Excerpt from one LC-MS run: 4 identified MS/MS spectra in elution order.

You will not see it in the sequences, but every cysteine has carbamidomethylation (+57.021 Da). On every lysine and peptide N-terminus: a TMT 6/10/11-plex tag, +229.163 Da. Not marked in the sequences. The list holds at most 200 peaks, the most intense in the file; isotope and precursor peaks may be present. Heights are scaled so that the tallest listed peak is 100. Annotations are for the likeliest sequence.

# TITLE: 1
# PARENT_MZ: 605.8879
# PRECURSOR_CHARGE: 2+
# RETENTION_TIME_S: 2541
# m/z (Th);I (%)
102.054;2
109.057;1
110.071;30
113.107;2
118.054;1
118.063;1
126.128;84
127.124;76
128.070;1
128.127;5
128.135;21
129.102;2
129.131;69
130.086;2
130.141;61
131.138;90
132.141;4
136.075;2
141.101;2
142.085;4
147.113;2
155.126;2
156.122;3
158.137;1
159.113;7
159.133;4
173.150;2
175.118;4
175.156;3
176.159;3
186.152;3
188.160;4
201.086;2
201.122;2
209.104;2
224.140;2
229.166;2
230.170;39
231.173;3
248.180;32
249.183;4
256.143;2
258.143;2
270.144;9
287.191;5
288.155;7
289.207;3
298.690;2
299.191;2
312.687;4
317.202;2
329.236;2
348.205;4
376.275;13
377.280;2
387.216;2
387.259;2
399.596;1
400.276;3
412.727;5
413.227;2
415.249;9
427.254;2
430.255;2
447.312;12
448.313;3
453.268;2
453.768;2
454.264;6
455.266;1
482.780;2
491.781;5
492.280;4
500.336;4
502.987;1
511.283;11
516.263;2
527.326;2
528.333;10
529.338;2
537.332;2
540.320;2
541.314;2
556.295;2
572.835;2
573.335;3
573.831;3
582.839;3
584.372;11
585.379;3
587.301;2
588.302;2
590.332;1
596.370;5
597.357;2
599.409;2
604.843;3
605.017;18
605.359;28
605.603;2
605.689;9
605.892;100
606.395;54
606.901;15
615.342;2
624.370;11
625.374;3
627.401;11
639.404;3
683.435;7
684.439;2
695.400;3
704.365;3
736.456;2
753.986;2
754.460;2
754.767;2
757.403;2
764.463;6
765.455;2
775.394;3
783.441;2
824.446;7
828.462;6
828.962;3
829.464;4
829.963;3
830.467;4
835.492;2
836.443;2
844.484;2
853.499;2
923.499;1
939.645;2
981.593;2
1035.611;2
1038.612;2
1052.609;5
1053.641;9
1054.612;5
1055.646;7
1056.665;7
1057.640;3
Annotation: 376.275 (y1), 447.312 (y2), 584.372 (y3), 683.435 (y4), 287.191 (b1), 415.249 (b2), 528.333 (b3), 627.401 (b4), 764.463 (b5), 835.492 (b6), 387.259 (a2), 500.336 (a3), 599.409 (a4), 110.071 (H immonium), 230.170 (intact tag), 126.128 (tag reporter), 127.124 (tag reporter), 128.127 (tag reporter), 128.135 (tag reporter), 129.131 (tag reporter), 130.141 (tag reporter), 131.138 (tag reporter), 132.141 (tag reporter 13C), 231.173 (intact tag 13C), 377.280 (y1 13C), 448.313 (y2 13C), 529.338 (b3 13C), 585.379 (y3 13C), 684.439 (y4 13C)
Candidates:
1) GQIVHAK, probability 0.99
Molecular formula: C49[13C]8H97N13[15N]2O13; Mass error: +1.1 ppm; Protein: Complement C3 (LOC528040, E1B805); Location: 496-502; Precursor neutral mass: 1209.761 Da; Order taken from the database: none

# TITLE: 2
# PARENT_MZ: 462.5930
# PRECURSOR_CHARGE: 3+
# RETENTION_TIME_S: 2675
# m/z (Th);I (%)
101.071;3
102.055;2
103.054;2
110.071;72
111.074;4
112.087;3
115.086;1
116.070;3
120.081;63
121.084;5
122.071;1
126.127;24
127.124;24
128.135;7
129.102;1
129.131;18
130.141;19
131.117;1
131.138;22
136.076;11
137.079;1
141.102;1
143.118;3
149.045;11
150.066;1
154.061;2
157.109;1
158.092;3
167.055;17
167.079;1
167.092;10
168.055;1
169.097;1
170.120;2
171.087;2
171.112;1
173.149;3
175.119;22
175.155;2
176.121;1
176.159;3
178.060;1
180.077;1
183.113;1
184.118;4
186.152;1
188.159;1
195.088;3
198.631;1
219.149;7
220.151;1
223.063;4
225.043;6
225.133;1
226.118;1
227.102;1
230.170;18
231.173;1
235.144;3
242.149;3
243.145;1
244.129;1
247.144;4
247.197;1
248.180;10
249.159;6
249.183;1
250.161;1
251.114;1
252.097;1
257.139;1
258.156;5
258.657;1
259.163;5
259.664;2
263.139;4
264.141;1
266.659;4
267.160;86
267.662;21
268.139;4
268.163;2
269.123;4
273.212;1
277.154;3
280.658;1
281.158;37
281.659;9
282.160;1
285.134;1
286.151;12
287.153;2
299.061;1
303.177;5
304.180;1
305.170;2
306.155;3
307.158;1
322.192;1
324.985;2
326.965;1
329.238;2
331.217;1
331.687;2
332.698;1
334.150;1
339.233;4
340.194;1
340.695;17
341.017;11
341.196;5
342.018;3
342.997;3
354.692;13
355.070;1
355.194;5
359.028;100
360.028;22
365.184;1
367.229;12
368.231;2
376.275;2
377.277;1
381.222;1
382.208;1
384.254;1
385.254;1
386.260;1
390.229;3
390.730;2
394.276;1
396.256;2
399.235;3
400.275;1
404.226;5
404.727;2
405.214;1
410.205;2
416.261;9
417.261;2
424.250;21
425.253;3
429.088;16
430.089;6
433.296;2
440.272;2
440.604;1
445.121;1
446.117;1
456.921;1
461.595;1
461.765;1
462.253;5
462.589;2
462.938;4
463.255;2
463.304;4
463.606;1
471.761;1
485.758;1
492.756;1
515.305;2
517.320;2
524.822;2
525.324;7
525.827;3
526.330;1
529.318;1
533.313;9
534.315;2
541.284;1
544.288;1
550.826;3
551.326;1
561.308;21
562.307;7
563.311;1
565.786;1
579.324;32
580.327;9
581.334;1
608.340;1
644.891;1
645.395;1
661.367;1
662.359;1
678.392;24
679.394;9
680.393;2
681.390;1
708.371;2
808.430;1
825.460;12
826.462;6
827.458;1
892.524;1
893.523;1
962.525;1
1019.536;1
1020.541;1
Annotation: 175.119 (y1), 303.177 (y2), 416.261 (y3), 579.324 (y4), 678.392 (y5), 825.460 (y6), 962.525 (y7), 1019.536 (y8), 367.229 (b1), 184.118 (b1^2), 424.250 (b2), 561.308 (b3), 281.158 (b3^2), 708.371 (b4), 354.692 (b4^2), 404.226 (b5^2), 485.758 (b6^2), 157.109 (y1-H2O), 158.092 (y1-NH3), 286.151 (y2-NH3), 399.235 (y3-NH3), 661.367 (y5-NH3), 808.430 (y6-NH3), 339.233 (a1), 396.256 (a2), 533.313 (a3), 456.921 (p-NH3^3), 462.589 (p^3), 167.092 (GH-CO internal), 195.088 (GH internal), 219.149 (FV-CO internal), 235.144 (VY-CO internal), 242.149 (IQ internal), 247.144 (FV internal), 249.159 (YI-CO internal), 257.139 (HF-CO internal), 263.139 (VY internal), 277.154 (YI internal), 285.134 (HF internal), 405.214 (YIQ internal), 410.205 (FVY internal), 101.071 (Q immonium), 110.071 (H immonium), 112.087 (R-NH3 immonium), 120.081 (F immonium), 136.076 (Y immonium), 230.170 (intact tag), 126.127 (tag reporter), 127.124 (tag reporter), 128.135 (tag reporter), 129.131 (tag reporter), 130.141 (tag reporter), 131.138 (tag reporter), 111.074 (H immonium 13C), 121.084 (F immonium 13C), 137.079 (Y immonium 13C), 176.121 (y1 13C), 220.151 (FV-CO internal 13C), 231.173 (intact tag 13C), 250.161 (YI-CO internal 13C), 264.141 (VY internal 13C), 281.659 (b3^2 13C), 282.160 (b3^2 13C2), 287.153 (y2-NH3 13C), 304.180 (y2 13C), 355.194 (b4^2 13C), 368.231 (b1 13C), 404.727 (b5^2 13C), 417.261 (y3 13C), 425.253 (b2 13C), 534.315 (a3 13C), 562.307 (b3 13C), 563.311 (b3 13C2), 580.327 (y4 13C), 581.334 (y4 13C2), 679.394 (y5 13C), 680.393 (y5 13C2), 826.462 (y6 13C), 1020.541 (y8 13C)
Candidates:
1) HGHFVYIQR, probability 0.99
Molecular formula: C62[13C]4H97N18[15N]O14; Mass error: +0.3 ppm; Protein: Sushi domain-containing protein (G3N0S9); Location: 35-43; Precursor neutral mass: 1384.757 Da; Order taken from the database: none

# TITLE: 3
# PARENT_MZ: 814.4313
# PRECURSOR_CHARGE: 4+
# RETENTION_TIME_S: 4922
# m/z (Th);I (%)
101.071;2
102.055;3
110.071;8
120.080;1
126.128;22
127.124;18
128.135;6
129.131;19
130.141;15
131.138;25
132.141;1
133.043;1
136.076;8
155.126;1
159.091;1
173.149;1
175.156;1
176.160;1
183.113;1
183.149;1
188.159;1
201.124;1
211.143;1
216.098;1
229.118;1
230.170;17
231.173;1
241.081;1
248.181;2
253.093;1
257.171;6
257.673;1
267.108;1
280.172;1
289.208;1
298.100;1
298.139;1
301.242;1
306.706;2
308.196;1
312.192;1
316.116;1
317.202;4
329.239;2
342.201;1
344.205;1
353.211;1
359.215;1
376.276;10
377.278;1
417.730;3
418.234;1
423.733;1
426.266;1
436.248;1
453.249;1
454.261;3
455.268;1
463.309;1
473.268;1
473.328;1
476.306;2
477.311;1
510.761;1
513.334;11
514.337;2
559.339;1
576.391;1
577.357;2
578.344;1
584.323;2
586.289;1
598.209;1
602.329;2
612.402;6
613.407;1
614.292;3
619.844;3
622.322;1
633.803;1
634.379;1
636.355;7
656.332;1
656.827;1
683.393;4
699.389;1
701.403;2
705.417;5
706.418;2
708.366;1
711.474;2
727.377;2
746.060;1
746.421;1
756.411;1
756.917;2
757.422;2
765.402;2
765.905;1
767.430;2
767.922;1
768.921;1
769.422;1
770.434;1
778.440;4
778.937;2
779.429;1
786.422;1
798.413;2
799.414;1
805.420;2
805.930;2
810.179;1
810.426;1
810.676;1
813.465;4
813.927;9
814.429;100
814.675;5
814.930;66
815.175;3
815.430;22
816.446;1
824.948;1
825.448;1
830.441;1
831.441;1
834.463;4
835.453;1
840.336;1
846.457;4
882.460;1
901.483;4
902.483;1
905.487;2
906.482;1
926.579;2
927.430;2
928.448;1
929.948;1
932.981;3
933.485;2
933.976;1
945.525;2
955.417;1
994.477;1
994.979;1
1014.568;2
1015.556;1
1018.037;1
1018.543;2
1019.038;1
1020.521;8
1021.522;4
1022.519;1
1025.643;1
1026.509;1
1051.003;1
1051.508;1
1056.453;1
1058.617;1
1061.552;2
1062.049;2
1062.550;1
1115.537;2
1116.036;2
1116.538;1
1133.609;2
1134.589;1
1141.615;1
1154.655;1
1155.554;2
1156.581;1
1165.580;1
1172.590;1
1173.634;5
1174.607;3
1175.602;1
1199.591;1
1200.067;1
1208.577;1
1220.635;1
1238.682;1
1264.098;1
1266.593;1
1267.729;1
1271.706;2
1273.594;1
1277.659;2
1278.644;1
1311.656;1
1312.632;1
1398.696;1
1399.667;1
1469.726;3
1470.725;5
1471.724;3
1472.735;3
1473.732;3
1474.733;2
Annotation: 376.276 (y1), 513.334 (y2), 257.171 (y2^2), 612.402 (y3), 306.706 (y3^2), 711.474 (y4), 1025.643 (y7), 634.379 (y9^2), 767.430 (y11^2), 824.948 (y12^2), 882.460 (y13^2), 932.981 (y14^2), 622.322 (y14^3), 1018.037 (y16^2), 1061.552 (y17^2), 329.239 (b1), 476.306 (b2), 577.357 (b3), 705.417 (b4), 834.463 (b5), 905.487 (b6), 1020.521 (b7), 1133.609 (b8), 1220.635 (b9), 1277.659 (b10), 929.948 (b15^2), 994.477 (b16^2), 1115.537 (b18^2), 1208.577 (b20^2), 559.339 (b3-H2O), 816.446 (b5-H2O), 1199.591 (b20-H2O^2), 1200.067 (b20-NH3^2), 1264.098 (b21-NH3^2), 301.242 (a1), 810.179 (p-NH3^4), 814.429 (p^4), 316.116 (EAD internal), 342.201 (LEV internal), 101.071 (Q immonium), 102.055 (E immonium), 110.071 (H immonium), 120.080 (F immonium), 230.170 (intact tag), 126.128 (tag reporter), 127.124 (tag reporter), 128.135 (tag reporter), 129.131 (tag reporter), 130.141 (tag reporter), 131.138 (tag reporter), 132.141 (tag reporter 13C), 231.173 (intact tag 13C), 257.673 (y2^2 13C), 377.278 (y1 13C), 477.311 (b2 13C), 514.337 (y2 13C), 613.407 (y3 13C), 706.418 (b4 13C), 810.426 (p-NH3^4 13C), 810.676 (p-NH3^4 13C2), 814.675 (p^4 13C), 825.448 (y12^2 13C), 906.482 (b6 13C), 933.485 (y14^2 13C), 994.979 (b16^2 13C), 1018.543 (y16^2 13C), 1019.038 (y16^2 13C2), 1021.522 (b7 13C), 1022.519 (b7 13C2), 1062.049 (y17^2 13C), 1062.550 (y17^2 13C2), 1116.036 (b18^2 13C), 1116.538 (b18^2 13C2)
Candidates:
1) VFTQEADLSGITDDHELEVSQVVHK, probability 0.99
Molecular formula: C137[13C]8H230N34[15N]2O48; Mass error: +2.7 ppm; Protein: Serpin A3-8 (SERPINA3-8, A6QPQ2); Location: 333-357; Precursor neutral mass: 3253.696 Da; Order taken from the database: L17-E18, V19-S20

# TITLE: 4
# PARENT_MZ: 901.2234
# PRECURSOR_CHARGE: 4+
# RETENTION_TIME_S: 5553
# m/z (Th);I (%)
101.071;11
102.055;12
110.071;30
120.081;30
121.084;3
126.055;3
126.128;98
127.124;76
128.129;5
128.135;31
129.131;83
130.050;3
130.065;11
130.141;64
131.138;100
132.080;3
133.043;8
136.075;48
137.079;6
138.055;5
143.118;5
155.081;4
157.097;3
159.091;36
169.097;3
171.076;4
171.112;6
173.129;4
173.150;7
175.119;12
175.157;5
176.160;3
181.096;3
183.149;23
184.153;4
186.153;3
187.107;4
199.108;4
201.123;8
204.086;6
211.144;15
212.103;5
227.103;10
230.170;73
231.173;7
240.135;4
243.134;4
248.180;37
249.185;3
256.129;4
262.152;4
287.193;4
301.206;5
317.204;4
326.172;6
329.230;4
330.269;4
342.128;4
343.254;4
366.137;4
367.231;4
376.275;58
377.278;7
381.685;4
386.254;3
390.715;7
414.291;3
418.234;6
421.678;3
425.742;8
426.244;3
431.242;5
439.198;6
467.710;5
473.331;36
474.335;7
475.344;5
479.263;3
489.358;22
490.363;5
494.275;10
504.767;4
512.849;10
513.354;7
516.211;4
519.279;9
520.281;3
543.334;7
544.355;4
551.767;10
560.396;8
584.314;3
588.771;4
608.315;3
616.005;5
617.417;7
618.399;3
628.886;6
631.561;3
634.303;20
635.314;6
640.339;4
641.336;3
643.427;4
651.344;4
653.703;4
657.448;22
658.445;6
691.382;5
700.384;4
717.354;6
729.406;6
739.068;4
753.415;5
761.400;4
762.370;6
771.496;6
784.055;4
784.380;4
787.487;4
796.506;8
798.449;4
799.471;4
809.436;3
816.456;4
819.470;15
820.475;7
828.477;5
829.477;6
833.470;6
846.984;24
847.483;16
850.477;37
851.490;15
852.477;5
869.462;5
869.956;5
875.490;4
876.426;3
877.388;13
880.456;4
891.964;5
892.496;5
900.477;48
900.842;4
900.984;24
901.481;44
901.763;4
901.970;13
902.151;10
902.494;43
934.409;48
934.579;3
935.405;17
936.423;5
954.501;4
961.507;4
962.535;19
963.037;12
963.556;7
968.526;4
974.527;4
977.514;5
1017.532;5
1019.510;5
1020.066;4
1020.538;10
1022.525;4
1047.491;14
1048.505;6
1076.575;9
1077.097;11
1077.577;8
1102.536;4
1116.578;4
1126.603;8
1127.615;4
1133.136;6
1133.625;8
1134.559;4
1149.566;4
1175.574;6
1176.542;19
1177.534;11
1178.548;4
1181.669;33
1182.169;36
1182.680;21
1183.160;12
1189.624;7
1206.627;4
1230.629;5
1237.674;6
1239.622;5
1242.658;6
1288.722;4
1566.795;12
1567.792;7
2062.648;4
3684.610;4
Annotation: 175.119 (y1), 809.436 (y19^3), 287.193 (b1), 418.234 (b2), 519.279 (b3), 634.303 (b4), 762.370 (b5), 877.388 (b6), 934.409 (b7), 1047.491 (b8), 1176.542 (b9), 1206.627 (b18^2), 640.339 (y6-CH4SO), 850.477 (y8-CH4SO), 963.556 (y9-CH4SO), 977.514 (b14-H2O^2), 101.071 (Q immonium), 102.055 (E immonium), 136.075 (Y immonium), 230.170 (intact tag), 126.128 (tag reporter), 127.124 (tag reporter), 128.129 (tag reporter), 128.135 (tag reporter), 129.131 (tag reporter), 130.141 (tag reporter), 131.138 (tag reporter), 137.079 (Y immonium 13C), 231.173 (intact tag 13C), 520.281 (b3 13C), 641.336 (y6-CH4SO 13C), 935.405 (b7 13C)
Candidates:
1) GMTDQDGLEPIIDKPLDDYLPLEM(ox)VGPR, probability 0.90
Molecular formula: C153[13C]8H259N35[15N]2O51S2; Mass error: +5.1 ppm; Protein: Inter-alpha-trypsin inhibitor heavy chain H1 (ITIH1, Q0VCM5); Location: 608-635; Precursor neutral mass: 3600.864 Da; Order taken from the database: P10-D18, Y19-P27

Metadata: Sample from Bos taurus. The proteins had been digested by trypsin. Instrument for these spectra: Q Exactive.